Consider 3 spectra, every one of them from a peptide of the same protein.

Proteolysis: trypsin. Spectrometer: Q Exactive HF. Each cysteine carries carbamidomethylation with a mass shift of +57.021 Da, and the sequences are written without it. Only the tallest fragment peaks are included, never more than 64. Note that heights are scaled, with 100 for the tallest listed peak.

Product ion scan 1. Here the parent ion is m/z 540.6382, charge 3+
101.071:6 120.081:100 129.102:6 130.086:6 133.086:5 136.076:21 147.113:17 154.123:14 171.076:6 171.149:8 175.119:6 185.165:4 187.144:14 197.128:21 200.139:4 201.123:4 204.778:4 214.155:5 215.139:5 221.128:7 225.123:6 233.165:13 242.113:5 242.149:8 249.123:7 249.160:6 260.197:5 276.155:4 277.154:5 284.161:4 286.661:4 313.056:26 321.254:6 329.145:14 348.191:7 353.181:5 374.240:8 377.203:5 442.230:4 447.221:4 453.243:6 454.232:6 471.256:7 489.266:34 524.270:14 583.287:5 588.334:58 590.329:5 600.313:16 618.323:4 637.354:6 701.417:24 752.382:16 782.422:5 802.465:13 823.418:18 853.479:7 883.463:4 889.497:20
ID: QLQTFLSTLVDNIK (near certain)
Peaks accounted for:
immonium F 120.081
y(5) 588.334
y(4) 489.266
y(6) 701.417
int TL-H2O 197.128
y(8) 889.497
y(1) 147.113
b(5)-H2O 600.313
int TL-CO 187.144
int VDN 329.145
y(7) 802.465
y(3) 374.240
b(2) 242.149
int FLS 348.191
b(4) 471.256
int TF 249.123
int TF-CO 221.128
b(4)-H2O 453.243
b(4)-NH3 454.232
y(1)-NH3 130.086
a(1) 101.071
y(1)-H2O 129.102
b(2)-NH3 225.123
a(2) 214.155
int TL 215.139
a(5) 590.329
b(3)-NH3 353.181
y(2) 260.197
int LS 201.123
int LVDN 442.230
b(5) 618.323

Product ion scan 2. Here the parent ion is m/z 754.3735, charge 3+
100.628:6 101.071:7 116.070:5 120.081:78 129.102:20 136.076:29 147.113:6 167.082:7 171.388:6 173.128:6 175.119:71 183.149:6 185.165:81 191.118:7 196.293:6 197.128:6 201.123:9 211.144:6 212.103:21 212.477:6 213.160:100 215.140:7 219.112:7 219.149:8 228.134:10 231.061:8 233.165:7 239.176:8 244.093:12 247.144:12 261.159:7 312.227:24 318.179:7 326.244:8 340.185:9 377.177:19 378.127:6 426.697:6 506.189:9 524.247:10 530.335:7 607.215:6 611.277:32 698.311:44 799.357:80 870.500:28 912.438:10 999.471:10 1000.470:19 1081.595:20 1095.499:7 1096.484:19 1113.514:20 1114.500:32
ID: VIVFAFDDQINSLTSSFSDR (near certain)
Peaks accounted for:
b(2) 213.160
a(2) 185.165
y(7) 799.357
immonium F 120.081
y(1) 175.119
y(6) 698.311
y(5) 611.277
b(3) 312.227
y(10) 1113.514
y(10)-NH3 1096.484
y(3) 377.177
int DQ 244.093
int VF 247.144
y(8) 912.438
y(4) 524.247
int IN 228.134
y(9) 999.471
int SL 201.123
int FDDQ 506.189
int DD 231.061
int VF-CO 219.149
y(10)-H2O 1095.499
int FA 219.112
int LT 215.140
b(5) 530.335
int VFA 318.179
int FA-CO 191.118
immonium Q 101.071
int LT-H2O 197.128
int FDD 378.127
int SL-CO 173.128

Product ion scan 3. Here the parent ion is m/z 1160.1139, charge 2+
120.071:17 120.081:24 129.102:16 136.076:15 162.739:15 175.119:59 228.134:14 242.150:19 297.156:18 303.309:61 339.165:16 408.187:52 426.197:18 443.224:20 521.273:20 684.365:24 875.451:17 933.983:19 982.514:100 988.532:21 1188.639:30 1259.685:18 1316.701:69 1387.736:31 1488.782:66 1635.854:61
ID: QINSLQFTAGATVINTAIEEAK (near certain)
Peaks accounted for:
y(19)²⁺ 982.514
y(13) 1316.701
y(15) 1488.782
y(16) 1635.854
y(14) 1387.736
y(11) 1188.639
b(6) 684.365
immonium F 120.081
y(9) 988.532
b(4) 443.224
b(2) 242.150
b(4)-NH3 426.197
y(12) 1259.685
y(8) 875.451
y(1)-H2O 129.102
b(3)-NH3 339.165
int IN 228.134

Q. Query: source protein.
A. Matrilin-3 (MATN3, A0A2B4SV97).

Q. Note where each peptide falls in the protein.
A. QLQTFLSTLVDNIK (49-62), VIVFAFDDQINSLTSSFSDR (71-90), QINSLQFTAGATVINTAIEEAK (101-122).

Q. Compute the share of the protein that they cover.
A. The peptides cover 56 of the 273 residues, i.e. 21%.